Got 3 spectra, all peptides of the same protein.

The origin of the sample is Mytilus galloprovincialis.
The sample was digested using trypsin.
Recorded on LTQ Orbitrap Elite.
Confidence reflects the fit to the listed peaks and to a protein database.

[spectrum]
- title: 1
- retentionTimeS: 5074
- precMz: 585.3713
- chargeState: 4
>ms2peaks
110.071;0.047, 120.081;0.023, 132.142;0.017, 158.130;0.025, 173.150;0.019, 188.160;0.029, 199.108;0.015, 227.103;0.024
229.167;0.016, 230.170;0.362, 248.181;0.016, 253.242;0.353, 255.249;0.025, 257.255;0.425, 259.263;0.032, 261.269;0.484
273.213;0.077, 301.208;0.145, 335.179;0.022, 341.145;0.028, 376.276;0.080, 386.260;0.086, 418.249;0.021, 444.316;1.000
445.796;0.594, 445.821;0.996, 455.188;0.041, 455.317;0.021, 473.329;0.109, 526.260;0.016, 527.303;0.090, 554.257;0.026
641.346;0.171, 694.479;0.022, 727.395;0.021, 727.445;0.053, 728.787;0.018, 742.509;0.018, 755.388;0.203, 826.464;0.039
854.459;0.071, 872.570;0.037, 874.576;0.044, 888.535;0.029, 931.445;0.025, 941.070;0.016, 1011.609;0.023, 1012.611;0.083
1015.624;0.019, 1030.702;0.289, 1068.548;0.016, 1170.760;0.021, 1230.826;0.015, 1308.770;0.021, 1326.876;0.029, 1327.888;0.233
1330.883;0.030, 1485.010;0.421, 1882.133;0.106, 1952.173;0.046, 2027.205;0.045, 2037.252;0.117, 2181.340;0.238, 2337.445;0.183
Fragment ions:
376.276	y1
1030.702	y5
694.479	y6(2+)
1485.010	y7
301.208	b1
527.303	b3
641.346	b4
755.388	b5
854.459	b6
1308.770	b8
273.213	a1
727.395	a5
826.464	a6
230.170	whole tag
Best hit: (tmt)-APENNVPK(tmt)PSLK(tmt)K(tmt) (0.99)

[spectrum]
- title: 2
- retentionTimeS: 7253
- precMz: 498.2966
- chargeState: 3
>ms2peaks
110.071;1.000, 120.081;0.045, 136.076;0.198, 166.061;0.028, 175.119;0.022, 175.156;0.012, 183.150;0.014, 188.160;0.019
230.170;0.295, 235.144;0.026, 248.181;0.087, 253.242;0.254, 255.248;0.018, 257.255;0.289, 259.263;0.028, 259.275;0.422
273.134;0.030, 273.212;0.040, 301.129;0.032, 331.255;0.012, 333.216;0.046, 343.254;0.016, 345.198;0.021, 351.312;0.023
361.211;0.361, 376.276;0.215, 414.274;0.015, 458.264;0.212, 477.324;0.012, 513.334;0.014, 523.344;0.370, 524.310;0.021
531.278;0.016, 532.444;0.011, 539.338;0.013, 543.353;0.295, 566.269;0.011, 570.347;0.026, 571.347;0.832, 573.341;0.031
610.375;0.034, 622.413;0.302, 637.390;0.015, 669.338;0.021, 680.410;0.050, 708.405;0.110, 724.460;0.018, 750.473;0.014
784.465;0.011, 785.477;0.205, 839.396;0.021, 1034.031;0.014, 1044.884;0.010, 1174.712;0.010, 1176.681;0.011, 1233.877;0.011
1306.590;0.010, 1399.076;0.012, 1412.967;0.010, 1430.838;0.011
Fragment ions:
376.276	y1
523.344	y2
622.413	y3
785.477	y4
361.211	b1
458.264	b2
571.347	b3
708.405	b4
333.216	a1
543.353	a3
680.410	a4
273.134	internal HY-CO
301.129	internal HY
110.071	imm H
120.081	imm F
136.076	imm Y
230.170	whole tag
Best hit: (tmt)-MPIHYVFK(tmt) (0.99)

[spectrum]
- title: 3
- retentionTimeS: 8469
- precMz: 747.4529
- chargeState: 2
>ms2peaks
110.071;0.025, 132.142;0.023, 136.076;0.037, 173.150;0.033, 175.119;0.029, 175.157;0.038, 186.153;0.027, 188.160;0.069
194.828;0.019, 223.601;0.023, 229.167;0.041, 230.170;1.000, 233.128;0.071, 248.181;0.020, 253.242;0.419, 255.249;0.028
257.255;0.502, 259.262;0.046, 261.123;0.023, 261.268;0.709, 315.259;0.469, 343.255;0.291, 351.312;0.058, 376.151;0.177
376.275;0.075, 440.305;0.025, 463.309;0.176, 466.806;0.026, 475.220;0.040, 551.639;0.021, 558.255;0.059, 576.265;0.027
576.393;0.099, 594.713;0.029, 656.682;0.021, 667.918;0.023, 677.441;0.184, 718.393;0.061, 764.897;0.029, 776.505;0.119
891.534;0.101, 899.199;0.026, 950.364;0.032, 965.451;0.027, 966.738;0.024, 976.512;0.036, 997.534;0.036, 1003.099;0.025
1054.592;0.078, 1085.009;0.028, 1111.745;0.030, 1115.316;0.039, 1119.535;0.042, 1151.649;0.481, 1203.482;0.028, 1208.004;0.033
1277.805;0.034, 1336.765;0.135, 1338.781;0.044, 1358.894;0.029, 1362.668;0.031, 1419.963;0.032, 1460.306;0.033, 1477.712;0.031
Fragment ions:
376.275	y1
463.309	y2
576.393	y3
677.441	y4
776.505	y5
891.534	y6
1054.592	y7
1151.649	y8
343.255	b1
440.305	b2
718.393	b4
315.259	a1
376.151	internal PYD
475.220	internal PYDV
576.265	internal PYDVT
136.076	imm Y
230.170	whole tag
Best hit: (tmt)-IPYDVTLSK(tmt) (0.99)

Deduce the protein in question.
Poly [ADP-ribose] polymerase (MGAL_10B032600, A0A8B6CYA7).